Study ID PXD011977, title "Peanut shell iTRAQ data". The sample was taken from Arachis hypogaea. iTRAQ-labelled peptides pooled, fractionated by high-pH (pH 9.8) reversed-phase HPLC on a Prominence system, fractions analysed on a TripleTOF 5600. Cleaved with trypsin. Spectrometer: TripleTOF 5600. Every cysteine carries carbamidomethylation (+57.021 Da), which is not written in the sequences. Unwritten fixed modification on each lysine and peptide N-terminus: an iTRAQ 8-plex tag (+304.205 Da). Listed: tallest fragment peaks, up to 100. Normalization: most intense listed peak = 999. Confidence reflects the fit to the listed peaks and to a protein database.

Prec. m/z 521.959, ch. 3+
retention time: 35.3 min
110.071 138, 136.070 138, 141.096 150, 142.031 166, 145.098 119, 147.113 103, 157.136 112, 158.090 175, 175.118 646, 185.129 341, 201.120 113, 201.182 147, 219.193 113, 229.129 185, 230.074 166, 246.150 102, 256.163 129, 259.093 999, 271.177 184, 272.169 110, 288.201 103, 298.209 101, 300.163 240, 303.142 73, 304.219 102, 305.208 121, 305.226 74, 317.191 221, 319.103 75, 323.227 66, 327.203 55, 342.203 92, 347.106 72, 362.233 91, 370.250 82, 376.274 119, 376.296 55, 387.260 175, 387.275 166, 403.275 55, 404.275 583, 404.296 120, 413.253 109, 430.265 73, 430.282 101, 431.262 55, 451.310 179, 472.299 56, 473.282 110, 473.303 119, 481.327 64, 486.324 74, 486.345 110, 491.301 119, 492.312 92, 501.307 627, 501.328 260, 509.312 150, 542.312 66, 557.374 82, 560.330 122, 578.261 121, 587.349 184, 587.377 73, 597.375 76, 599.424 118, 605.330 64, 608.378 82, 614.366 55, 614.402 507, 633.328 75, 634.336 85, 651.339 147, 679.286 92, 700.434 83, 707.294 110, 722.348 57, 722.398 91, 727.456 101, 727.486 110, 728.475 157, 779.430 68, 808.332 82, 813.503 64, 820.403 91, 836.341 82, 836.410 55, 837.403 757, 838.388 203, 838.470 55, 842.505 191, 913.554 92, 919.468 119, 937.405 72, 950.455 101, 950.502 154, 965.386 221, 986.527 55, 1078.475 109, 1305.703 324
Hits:
- VSCADILALAAR [0.45]
- VSCADILAIAAR [0.45]
Leucine and isoleucine cannot be told apart here.
Precursor neutral mass: 1562.855 Da
Marked peaks under the best match: 175.12 y_1, 246.15 y_2, 317.19 y_3, 430.28 y_4, 501.31 y_5, 614.40 y_6, 727.49 y_7, 842.51 y_8, 913.55 y_9, 404.28 b_1, 491.30 b_2, 651.34 b_3, 722.40 b_4, 837.40 b_5, 950.50 b_6, 158.09 y_1-NH3, 229.13 y_2-NH3, 300.16 y_3-NH3, 413.25 y_4-NH3, 597.38 y_6-NH3, 473.30 b_2-H2O, 633.33 b_3-H2O, 376.30 a_1, 256.16 ALA internal, 298.21 ILA internal, 319.10 SCA internal, 327.20 ALAA internal, 342.20 DIL internal, 347.11 CAD internal, 305.21 cleaved tag